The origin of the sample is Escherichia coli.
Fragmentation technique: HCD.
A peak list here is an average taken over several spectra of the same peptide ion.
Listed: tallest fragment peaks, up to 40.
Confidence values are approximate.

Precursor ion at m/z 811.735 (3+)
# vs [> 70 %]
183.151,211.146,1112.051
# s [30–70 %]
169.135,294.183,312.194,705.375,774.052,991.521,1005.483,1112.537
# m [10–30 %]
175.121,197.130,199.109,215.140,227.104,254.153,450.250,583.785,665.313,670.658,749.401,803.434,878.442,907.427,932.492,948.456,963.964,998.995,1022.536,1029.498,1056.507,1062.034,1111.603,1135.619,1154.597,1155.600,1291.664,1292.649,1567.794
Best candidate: LPPEAN[Deamidated]LMGFAHYLEALDFQR (strong)
Formula: C112H165N27O32S | Explained intensity: 53% | From protein: Hydrogenase-1 large chain (hyaB, P0ACD8) | Location: 194-214 | Species: Escherichia coli
Assignments:
183.15 → a2+
1112.05 → y19++
211.15 → b2+
1112.54 → y19++ isotope
774.05 → y20+++
991.52 → y8+
1155.60 → y9+ isotope
1154.60 → y9+
450.25 → y3+
175.12 → y1+
878.44 → y7+
907.43 → b9-NH3+
999.00 → y17++
1292.65 → y10+ isotope
749.40 → y6+
1291.66 → y10+